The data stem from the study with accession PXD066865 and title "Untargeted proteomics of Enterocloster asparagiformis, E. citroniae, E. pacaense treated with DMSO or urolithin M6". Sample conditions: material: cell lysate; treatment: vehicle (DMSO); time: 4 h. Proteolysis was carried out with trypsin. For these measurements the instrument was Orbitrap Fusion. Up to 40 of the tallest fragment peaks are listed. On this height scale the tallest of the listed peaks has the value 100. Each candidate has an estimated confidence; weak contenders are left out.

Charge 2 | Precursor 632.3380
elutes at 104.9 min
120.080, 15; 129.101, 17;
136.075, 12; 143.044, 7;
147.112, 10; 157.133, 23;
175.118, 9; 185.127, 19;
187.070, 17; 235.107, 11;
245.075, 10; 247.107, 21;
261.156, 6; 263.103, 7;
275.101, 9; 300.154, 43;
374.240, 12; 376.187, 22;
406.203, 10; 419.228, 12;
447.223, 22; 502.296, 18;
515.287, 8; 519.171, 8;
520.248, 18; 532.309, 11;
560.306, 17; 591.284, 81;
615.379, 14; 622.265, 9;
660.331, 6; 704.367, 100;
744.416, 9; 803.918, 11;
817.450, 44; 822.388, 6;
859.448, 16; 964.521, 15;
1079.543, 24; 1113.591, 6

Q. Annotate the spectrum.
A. 120.08 -> immonium F, 157.13 -> a2, 175.12 -> y1, 185.13 -> b2, 235.11 -> internal-DF-CO, 263.10 -> internal-DF, 300.15 -> b3, 374.24 -> internal-FLI, 376.19 -> internal-LDF, 406.20 -> y4, 419.23 -> a4, 447.22 -> b4, 520.25 -> y5, 532.31 -> a5, 560.31 -> b5, 591.28 -> y6, 704.37 -> y7, 817.45 -> y8, 964.52 -> y9, 1079.54 -> y10

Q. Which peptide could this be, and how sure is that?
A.
1. ALDFLIANSGSR: 99%